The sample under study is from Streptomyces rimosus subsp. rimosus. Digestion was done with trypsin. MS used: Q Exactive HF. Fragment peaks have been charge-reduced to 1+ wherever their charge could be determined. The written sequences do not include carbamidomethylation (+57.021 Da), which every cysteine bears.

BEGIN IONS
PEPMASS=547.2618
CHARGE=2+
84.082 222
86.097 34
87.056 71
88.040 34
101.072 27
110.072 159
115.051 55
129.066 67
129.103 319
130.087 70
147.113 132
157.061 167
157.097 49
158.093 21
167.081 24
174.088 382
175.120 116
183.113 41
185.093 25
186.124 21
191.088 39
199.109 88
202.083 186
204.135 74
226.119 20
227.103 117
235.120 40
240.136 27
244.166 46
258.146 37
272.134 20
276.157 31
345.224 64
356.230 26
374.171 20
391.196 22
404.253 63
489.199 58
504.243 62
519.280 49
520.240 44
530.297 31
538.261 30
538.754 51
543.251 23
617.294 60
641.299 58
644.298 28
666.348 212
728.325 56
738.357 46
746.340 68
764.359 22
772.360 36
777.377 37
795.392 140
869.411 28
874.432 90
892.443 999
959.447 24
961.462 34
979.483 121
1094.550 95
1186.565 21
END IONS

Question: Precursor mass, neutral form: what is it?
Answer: First m/z − 1.00728, then × 2: 1092.509 Da.

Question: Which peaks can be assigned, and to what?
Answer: y1 +K = 147.113, y2 +E = 276.157, y3 +K = 404.253, y4 +D = 519.280, y5 +F = 666.348, y6 +E = 795.392, y7 +P = 892.443, y8 +S = 979.483, b2 +NS = 202.083, y1-H2O = 129.103, y1-NH3 = 130.087, y2-H2O = 258.146, y6-H2O = 777.377, y7-H2O = 874.432, y8-H2O = 961.462, a1 = 87.056, a2 = 174.088, parent-H2O(2+) = 538.261, parent-NH3(2+) = 538.754, internal SP-CO = 157.097, internal SP-H2O = 167.081, internal SP = 185.093, internal PE-CO = 199.109, internal PE = 227.103, internal PEF = 374.171, internal FDK = 391.196, internal PEFD = 489.199, internal EFDK = 520.240, internal PEFDK = 617.294, internal PEFDKE = 746.340, immonium K-NH3 = 84.082, immonium D = 88.040

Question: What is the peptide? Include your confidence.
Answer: NSPEFDKEK
Certainty: secure, 99%
Not ruled out: none found

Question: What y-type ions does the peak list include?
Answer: y1, y2, y3, y4, y5, y6, y7 and y8.

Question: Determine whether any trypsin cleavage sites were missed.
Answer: Yes; the enzyme missed 1, after K7.

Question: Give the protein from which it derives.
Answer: PRC domain containing protein (SRIMR7_07940, A0ABY3YXH1), residues 87 to 95.